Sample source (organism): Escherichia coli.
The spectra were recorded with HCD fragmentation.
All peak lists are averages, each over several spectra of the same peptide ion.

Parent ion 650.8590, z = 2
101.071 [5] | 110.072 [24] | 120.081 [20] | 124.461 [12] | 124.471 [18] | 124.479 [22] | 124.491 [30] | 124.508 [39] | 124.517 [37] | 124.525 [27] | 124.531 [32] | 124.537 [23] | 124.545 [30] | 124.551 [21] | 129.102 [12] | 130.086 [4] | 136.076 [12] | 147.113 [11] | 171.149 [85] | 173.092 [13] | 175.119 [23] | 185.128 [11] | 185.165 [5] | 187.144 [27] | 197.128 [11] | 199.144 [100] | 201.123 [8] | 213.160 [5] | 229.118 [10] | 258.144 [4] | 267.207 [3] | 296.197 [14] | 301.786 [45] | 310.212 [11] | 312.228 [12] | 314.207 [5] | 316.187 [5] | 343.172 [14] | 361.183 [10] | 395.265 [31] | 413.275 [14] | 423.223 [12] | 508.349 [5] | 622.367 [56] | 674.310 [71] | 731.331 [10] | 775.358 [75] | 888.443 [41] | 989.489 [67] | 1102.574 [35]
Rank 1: VVITITPSEGER
Confidence: almost certain
Formula: C56H97N15O20 | Calculated mass: 1299.7034 Da | Intensity explained: 51% | Bond coverage: 7 of 11 | From protein: 33 kDa chaperonin (hslO, P0A6Y5)
Fragment matches:
ion	m/z
a2	171.149
y1	175.119
int. VI-CO	185.165
b2	199.144
int. VI	213.160
int. VIT-H2O	296.197
b3	312.228
int. VIT	314.207
int. TIT	316.187
y3-H2O	343.172
y3	361.183
b4-H2O	395.265
b4	413.275
b5-H2O	508.349
y6	674.310
y7	775.358
y8	888.443
y9	989.489
y10	1102.574